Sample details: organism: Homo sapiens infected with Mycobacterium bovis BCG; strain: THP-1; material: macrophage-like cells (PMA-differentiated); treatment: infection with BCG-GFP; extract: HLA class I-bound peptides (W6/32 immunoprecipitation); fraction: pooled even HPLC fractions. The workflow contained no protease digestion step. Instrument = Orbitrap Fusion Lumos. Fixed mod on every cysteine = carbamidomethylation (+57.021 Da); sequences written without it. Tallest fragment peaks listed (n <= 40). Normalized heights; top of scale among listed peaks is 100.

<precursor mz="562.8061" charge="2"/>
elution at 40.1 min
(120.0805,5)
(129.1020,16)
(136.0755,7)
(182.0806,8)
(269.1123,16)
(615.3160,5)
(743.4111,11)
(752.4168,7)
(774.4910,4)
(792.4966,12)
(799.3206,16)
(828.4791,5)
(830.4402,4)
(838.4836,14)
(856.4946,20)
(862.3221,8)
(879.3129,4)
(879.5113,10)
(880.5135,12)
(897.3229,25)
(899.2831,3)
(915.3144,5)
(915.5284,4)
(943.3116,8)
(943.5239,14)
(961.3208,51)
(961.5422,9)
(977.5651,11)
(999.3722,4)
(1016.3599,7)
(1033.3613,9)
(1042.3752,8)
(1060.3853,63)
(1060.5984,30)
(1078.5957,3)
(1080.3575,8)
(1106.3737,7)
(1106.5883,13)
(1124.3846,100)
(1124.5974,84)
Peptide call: M[+15.9949]PKELKLSY
Estimated confidence: 0.99
Monoisotopic mass: 1123.5947 Da
Matched intensity: 35%
Bond coverage: 7 of 8
Protein match: Caspase recruitment domain-containing protein 8 (CARD8, Q9Y2G2)
Measured neutral mass: 1123.598 Da
Matched peaks: 182.08 [y1], 269.11 [y2], 752.42 [y6], 880.51 [y7], 977.57 [y8], 615.32 [b5], 743.41 [b6], 856.49 [b7], 943.52 [b8], 792.50 [b7-CH4SO], 838.48 [b7-H2O], 915.53 [a8], 1124.60 [prec], 136.08 [immonium Y]